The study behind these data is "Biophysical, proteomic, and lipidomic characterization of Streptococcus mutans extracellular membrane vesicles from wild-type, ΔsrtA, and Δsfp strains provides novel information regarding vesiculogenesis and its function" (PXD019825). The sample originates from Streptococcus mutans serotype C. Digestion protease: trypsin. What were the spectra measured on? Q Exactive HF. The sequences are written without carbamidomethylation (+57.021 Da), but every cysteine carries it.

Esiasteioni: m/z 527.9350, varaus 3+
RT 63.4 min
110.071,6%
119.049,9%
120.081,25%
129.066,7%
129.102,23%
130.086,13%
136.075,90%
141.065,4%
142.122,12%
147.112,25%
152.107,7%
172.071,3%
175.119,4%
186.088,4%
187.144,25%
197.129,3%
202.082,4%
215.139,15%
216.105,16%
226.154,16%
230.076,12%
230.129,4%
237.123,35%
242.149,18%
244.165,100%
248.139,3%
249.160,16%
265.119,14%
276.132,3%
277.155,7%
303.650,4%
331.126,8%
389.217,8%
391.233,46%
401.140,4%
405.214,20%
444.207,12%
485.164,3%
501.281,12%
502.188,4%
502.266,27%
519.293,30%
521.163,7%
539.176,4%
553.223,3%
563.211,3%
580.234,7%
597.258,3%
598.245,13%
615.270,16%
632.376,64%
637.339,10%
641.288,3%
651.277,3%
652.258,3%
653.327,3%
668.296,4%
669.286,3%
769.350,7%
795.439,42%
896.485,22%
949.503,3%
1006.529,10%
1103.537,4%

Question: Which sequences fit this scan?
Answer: LTNDNGATYIQFPK, firm, 99%

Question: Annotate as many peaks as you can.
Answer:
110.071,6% ?
119.049,9% ?
120.081,25% immonium F
129.066,7% internal GA
129.102,23% y1-H2O
130.086,13% y1-NH3
136.075,90% immonium Y
141.065,4% ?
142.122,12% ?
147.112,25% y1
152.107,7% ?
172.071,3% internal NG
175.119,4% ?
186.088,4% ?
187.144,25% a2
197.129,3% b2-H2O
202.082,4% internal ND-CO
215.139,15% b2
216.105,16% ?
226.154,16% y2-H2O
230.076,12% internal ND
230.129,4% ?
237.123,35% internal TY-CO
242.149,18% internal IQ
244.165,100% y2
248.139,3% internal QF-CO
249.160,16% internal YI-CO
265.119,14% internal TY
276.132,3% internal QF
277.155,7% internal YI
303.650,4% ?
331.126,8% internal TND
389.217,8% internal IQF
391.233,46% y3
401.140,4% internal NDNG
405.214,20% internal YIQ
444.207,12% b4
485.164,3% ?
501.281,12% y4-H2O
502.188,4% ?
502.266,27% y4-NH3
519.293,30% y4
521.163,7% ?
539.176,4% ?
553.223,3% ?
563.211,3% ?
580.234,7% ?
597.258,3% b6-H2O
598.245,13% b6-NH3
615.270,16% b6
632.376,64% y5
637.339,10% ?
641.288,3% ?
651.277,3% ?
652.258,3% ?
653.327,3% ?
668.296,4% b7-H2O
669.286,3% b7-NH3
769.350,7% b8-H2O
795.439,42% y6
896.485,22% y7
949.503,3% ?
1006.529,10% y9-H2O
1103.537,4% ?

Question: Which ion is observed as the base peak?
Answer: m/z: 244.165 | Ion: y2 | Description: the last 2 residues (PK), charge 1+